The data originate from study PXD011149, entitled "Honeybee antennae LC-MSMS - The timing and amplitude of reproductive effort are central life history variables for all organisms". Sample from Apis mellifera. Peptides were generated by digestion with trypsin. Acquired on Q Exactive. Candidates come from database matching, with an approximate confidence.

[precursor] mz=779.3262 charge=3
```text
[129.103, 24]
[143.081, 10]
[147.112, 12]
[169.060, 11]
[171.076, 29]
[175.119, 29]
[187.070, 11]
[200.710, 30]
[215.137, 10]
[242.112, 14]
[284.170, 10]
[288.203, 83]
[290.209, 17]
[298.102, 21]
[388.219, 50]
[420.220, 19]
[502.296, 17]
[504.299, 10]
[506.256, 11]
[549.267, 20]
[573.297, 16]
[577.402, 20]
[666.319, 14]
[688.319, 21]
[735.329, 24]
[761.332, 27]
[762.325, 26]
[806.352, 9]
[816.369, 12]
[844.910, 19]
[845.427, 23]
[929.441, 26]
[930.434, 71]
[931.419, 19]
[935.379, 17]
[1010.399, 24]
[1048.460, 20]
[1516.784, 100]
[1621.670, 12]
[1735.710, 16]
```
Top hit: EGEADVNDGGEEAKEGNEEETK, probable, 90%
Modifications: none; Calculated mass: 2334.9572 Da; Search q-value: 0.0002; Protein's organism: Apis mellifera; Measured neutral mass: 2334.957 Da
Peak assignments: y1-H2O = 129.103 | y1 = 147.112 | b2-H2O = 169.060 | b2 = 187.070 | b3-H2O = 298.102 | y7 = 806.352 | y8 = 935.379 | y15 = 1621.670 | y16 = 1735.710